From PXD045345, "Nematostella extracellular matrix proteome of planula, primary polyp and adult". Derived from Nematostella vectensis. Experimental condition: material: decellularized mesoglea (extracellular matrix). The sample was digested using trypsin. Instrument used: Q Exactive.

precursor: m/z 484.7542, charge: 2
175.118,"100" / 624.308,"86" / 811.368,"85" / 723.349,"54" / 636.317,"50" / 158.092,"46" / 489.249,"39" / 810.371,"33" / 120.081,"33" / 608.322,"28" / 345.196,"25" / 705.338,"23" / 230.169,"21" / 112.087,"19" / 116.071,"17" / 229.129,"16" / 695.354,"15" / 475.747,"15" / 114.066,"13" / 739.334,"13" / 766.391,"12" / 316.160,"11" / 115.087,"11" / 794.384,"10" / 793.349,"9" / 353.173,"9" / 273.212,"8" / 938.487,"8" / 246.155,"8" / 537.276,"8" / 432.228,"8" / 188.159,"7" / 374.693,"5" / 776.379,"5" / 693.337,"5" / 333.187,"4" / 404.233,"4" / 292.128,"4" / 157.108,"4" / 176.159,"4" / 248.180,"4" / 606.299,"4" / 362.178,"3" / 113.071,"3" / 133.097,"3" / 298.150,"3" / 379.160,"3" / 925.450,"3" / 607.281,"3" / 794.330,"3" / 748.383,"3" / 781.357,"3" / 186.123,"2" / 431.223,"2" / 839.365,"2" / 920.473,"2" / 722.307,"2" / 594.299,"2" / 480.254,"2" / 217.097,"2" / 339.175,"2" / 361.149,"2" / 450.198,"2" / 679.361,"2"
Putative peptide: (+229.16)-DSGFSAR (prob. 0.99)
Chemical formula: C38[13C]4H66N11[15N]O14; Calculated monoisotopic mass: 967.4926 Da; Error: +1.3 ppm; Backbone bonds with an ion: 6 of 6; Protein match: PDZ domain-containing protein (NEMVEDRAFT_v1g102827, A7S3A0); Organism: Nematostella vectensis; Observed mass: 967.494 Da; Residues the ladder does not order: none
Interpreted peaks:
112.087 → imm. R-NH3
120.081 → imm. F
157.108 → y1-H2O
158.092 → y1-NH3
175.118 → y1
229.129 → y2-NH3
230.169 → whole tag
246.155 → y2
292.128 → SGF internal
316.160 → y3-NH3
333.187 → y3
345.196 → b1
379.160 → SGFS internal
404.233 → a2
432.228 → b2
475.747 → prec-H2O++
480.254 → y4
489.249 → b3
537.276 → y5
606.299 → y6-H2O
607.281 → y6-NH3
608.322 → a4
624.308 → y6
636.317 → b4
695.354 → a5
705.338 → b5-H2O
723.349 → b5
766.391 → a6
776.379 → b6-H2O
794.384 → b6